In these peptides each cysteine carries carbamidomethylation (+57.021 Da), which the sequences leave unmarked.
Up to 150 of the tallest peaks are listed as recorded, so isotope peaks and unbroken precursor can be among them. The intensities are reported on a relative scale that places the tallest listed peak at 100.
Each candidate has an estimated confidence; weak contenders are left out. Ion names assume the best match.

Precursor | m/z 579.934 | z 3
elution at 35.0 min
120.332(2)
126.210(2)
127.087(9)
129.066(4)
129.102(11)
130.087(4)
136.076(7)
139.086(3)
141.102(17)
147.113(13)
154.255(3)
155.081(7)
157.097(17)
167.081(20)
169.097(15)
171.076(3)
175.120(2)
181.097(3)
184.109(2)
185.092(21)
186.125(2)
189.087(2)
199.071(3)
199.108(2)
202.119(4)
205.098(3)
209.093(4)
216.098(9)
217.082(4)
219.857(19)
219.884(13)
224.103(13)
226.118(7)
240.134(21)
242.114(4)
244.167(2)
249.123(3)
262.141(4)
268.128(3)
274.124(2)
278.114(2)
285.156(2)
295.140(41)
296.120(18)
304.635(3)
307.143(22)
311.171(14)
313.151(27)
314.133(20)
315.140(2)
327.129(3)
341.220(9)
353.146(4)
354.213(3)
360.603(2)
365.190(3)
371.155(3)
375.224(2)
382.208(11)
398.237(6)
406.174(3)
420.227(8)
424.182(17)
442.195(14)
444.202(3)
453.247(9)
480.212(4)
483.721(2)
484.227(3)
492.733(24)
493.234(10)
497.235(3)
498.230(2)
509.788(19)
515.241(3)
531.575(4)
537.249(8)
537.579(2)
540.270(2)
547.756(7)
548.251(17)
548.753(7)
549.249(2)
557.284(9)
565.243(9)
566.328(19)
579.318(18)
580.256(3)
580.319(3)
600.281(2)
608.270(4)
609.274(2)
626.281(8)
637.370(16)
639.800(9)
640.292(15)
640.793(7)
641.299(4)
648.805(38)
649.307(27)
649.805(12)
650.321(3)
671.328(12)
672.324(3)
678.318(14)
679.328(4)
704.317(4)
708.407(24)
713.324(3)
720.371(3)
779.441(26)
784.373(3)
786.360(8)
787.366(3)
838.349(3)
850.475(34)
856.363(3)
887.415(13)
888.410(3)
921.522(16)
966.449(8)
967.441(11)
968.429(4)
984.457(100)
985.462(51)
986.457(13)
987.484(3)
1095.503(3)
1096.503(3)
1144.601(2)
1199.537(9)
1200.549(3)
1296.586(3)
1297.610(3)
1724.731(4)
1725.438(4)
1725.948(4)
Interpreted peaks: 147.113 -> y1 | 307.143 -> y2 | 420.227 -> y3 | 557.284 -> y4 | 671.328 -> y5 | 786.360 -> y6 | 887.415 -> y7 | 444.202 -> y7^2+ | 984.457 -> y8 | 492.733 -> y8^2+ | 1199.537 -> y10 | 600.281 -> y10^2+ | 1296.586 -> y11 | 648.805 -> y11^2+ | 713.324 -> y12^2+ | 537.249 -> y14^3+ | 129.066 -> b2 | 226.118 -> b3 | 313.151 -> b4 | 442.195 -> b5 | 626.281 -> b7 | 129.102 -> y1-H2O | 130.087 -> y1-NH3 | 966.449 -> y8-H2O | 967.441 -> y8-NH3 | 483.721 -> y8-H2O^2+ | 484.227 -> y8-NH3^2+ | 1095.503 -> y9-NH3 | 547.756 -> y9-H2O^2+ | 548.251 -> y9-NH3^2+ | 639.800 -> y11-H2O^2+ | 640.292 -> y11-NH3^2+ | 704.317 -> y12-H2O^2+ | 295.140 -> b4-H2O | 424.182 -> b5-H2O | 608.270 -> b7-H2O | 285.156 -> a4 | 127.087 -> int GP-CO | 155.081 -> int GP | 157.097 -> int PS-CO | 167.081 -> int PS-H2O | 181.097 -> int PT-H2O | 185.092 -> int PS | 189.087 -> int SE-CO | 199.071 -> int SE-H2O | 199.108 -> int PT | 216.098 -> int SQ | 217.082 -> int SE | 224.103 -> int GPS-H2O | 242.114 -> int GPS | 274.124 -> int LC | 314.133 -> int PSE | 365.190 -> int NHL | 371.155 -> int GPSE | 678.318 -> int PTDNHL | 315.140 -> int PSE isotope | 493.234 -> y8^2+ isotope | 537.579 -> y14^3+ isotope | 548.753 -> y9-NH3^2+ isotope | 609.274 -> b7-H2O isotope | 640.793 -> y11-NH3^2+ isotope | 641.299 -> y11-NH3^2+ 2nd isotope | 649.307 -> y11^2+ isotope | 649.805 -> y11^2+ 2nd isotope | 787.366 -> y6 isotope | 888.410 -> y7 isotope | 985.462 -> y8 isotope | 1096.503 -> y9-NH3 isotope | 1200.549 -> y10 isotope
Ranked matches:
  AGPSEPSQPTDNHLCK (99%)
Mods: only the fixed ones
Formula: C71H112N22O27S
Bond coverage: 14 of 15
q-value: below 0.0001
Observed mass: 1736.780 Da
Residues whose order the peaks leave open: A1-G2
Probable second peptide in the scan: AAPAAAAAPAGPPK, charge 2, m/z 580.82; its peaks: 240.134 -> b3 | 244.167 -> y2 | 311.171 -> b4 | 341.220 -> y3 | 382.208 -> b5 | 398.237 -> y4 | 453.247 -> b6 | 566.328 -> y6 | 637.370 -> y7 | 708.407 -> y8 | 779.441 -> y9 | 850.475 -> y10

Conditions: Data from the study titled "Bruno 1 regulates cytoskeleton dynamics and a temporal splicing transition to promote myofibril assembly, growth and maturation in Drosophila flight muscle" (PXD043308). Sample from Drosophila melanogaster. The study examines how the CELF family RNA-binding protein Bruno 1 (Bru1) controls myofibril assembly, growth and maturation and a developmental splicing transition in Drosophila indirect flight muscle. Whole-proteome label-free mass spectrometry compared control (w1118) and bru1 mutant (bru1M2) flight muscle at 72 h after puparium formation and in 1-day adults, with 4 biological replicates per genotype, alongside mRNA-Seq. Recorded for this sample: material: flight muscle. The proteins underwent trypsin digestion. MS2 spectra: HCD, acquired on Q Exactive HF.